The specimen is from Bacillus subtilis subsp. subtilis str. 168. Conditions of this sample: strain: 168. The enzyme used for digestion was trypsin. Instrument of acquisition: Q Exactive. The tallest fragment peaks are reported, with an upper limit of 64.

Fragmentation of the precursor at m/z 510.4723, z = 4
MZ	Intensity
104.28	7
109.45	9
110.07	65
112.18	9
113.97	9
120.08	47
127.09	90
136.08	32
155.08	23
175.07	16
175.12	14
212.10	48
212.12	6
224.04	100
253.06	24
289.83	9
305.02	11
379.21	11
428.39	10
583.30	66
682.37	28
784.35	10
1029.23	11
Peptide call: GPDSDGYFHDEHVGFGFR
ID confidence: 90%
From protein: Asparagine synthetase [glutamine-hydrolyzing] 1 (asnB, P54420)
Location: 34-51
Observed mass: 2037.860 Da
Assigned peaks: 110.07 = immonium H | 120.08 = immonium F | 127.09 = a_2 | 136.08 = immonium Y | 155.08 = b_2 | 175.12 = y_1 | 379.21 = y_3 | 583.30 = y_5 | 682.37 = y_6 | 784.35 = y_13^2+